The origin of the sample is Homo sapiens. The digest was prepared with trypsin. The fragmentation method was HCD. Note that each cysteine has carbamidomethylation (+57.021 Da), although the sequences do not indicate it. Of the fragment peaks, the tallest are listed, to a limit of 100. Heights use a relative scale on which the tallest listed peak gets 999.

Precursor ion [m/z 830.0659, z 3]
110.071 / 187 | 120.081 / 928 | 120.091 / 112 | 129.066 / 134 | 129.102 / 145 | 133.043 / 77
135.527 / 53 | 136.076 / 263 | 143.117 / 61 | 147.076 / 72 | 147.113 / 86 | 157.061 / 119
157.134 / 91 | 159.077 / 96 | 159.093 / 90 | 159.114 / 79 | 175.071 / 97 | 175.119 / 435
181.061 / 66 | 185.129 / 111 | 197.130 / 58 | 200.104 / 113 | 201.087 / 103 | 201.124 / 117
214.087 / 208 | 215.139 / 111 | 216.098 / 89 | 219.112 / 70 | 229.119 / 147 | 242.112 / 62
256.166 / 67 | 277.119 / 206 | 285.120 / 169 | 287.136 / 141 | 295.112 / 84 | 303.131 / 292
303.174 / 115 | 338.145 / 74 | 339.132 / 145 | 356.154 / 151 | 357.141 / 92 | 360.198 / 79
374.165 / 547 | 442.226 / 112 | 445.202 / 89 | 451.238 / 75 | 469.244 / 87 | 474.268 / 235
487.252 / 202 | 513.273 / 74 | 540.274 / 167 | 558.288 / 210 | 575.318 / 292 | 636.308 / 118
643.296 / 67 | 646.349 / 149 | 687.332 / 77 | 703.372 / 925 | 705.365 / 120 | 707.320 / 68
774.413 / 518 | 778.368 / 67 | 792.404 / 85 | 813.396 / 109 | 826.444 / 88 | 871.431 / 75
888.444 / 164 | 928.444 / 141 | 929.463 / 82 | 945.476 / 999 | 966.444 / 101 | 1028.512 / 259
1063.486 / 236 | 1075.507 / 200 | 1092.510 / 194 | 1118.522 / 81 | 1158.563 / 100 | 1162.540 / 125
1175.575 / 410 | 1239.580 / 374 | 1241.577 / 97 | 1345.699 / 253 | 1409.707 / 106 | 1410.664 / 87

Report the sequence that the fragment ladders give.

The precursor appears at m/z 830.0659 with charge 3+; its neutral mass is 2487.176 Da.

Starting from water plus a proton (19.018), the y series reads from the C-terminus:
y1 175.119: +156.101 = R
y 474.268: +299.149 = tentatively L/I + W, order unknown
y 575.318: +101.050 = T
y 646.349: +71.031 = A
y 703.372: +57.023 = G
y 774.413: +71.041 = A
y 888.444: +114.031 = N
y 945.476: +57.032 = G
y 1092.510: +147.034 = M(+15.99)
y 1239.580: +147.070 = F
What remains between the final y ion and the whole peptide (MH+)? 1248.60 = an unassigned stretch

b series, N-terminal residue first, counted from a proton (1.007):
b2 175.071: +174.064 = possibly S + S
b3 303.131: +128.060 = Q
b4 374.165: +71.034 = A
b5 487.252: +113.087 = L/I
b6 558.288: +71.036 = A
b7 705.365: +147.077 = F

From b 705.365, y 1239.580 and the neutral mass: 544.25 = an unassigned stretch

From these steps alone: [gap 174.064]QALAF[gap 544.25]FM[+15.9949]GNAGAT[gap 299.149]R. L = Leu or Ile.

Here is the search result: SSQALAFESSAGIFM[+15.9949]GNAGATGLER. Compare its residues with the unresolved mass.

174.064: SS, 174.064 by calculation
544.25: ESSAGI, 544.249 by calculation
299.149: GLE, 299.148 by calculation
Calculated mass 2487.170 Da; observed 2487.176 Da.

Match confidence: 99%
Annotated peaks: 945.476 y10; 120.081 Imm-F; 703.372 y7; 374.165 b4; 774.413 y8; 175.119 y1; 1175.575 y12-CH4SO; 1239.580 y12; 575.318 y5; 303.131 b3; 1028.512 y11-CH4SO; 474.268 y4; 558.288 b6; 277.119 FE internal; 487.252 b5; 1092.510 y11; 285.120 b3-H2O; 540.274 b6-H2O; 888.444 y9; 356.154 b4-H2O; 646.349 y6; 928.444 y10-NH3; 287.136 y2-NH3; 129.066 AG internal; 705.365 b7; 157.061 b2-H2O; 200.104 QA internal; 185.129 AL internal; 175.071 b2; 159.077 SA internal; 357.141 b4-NH3; 157.134 AL-CO internal; 216.098 SQ internal; 469.244 b5-H2O; 295.112 FM[+15.9949] internal; 1118.522 b12-H2O; 871.431 y9-NH3; 147.076 a2; 219.112 AF internal; 256.166 ALA internal